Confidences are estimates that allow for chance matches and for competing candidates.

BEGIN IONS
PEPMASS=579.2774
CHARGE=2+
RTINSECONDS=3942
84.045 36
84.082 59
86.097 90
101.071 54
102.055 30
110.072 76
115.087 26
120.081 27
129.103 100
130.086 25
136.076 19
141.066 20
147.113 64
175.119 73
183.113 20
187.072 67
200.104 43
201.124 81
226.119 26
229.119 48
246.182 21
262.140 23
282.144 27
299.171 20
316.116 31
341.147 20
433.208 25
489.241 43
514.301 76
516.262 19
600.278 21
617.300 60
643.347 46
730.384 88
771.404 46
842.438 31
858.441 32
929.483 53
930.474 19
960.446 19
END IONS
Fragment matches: {"y1 +R": 175.119, "y4 +PLE": 514.301, "y5 +E": 643.347, "y6 +Q": 771.404, "y7 +A": 842.438, "b2 +AD": 187.072, "b3 +E": 316.116, "immonium E-H2O": 84.045, "immonium L/I": 86.097, "immonium Q": 101.071, "immonium E": 102.055}
Putative IDs:
#1 ADEAQEPLER, probability 99%
Chemical formula: C47H76N14O20
Monoisotopic mass: 1156.5360 Da
Mass error: +3.6 ppm
Intensity explained: 34%
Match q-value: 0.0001
Protein match: Ribonuclease H2 subunit C (Rnaseh2c, Q9CQ18)
Protein positions: 107-116
Species: Mus musculus
Precursor neutral mass: 1156.540 Da
Probable co-eluting peptide: EVAQLQAENR [z=2] - b2 229.119, y4 489.241, y5 617.300, y6 730.384, y8 929.483

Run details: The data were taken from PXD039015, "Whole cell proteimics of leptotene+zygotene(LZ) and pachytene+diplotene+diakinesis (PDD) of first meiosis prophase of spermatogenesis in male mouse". The sample derives from Mus musculus. enzyme=trypsin. Spectra were recorded on Q Exactive Plus using HCD fragmentation.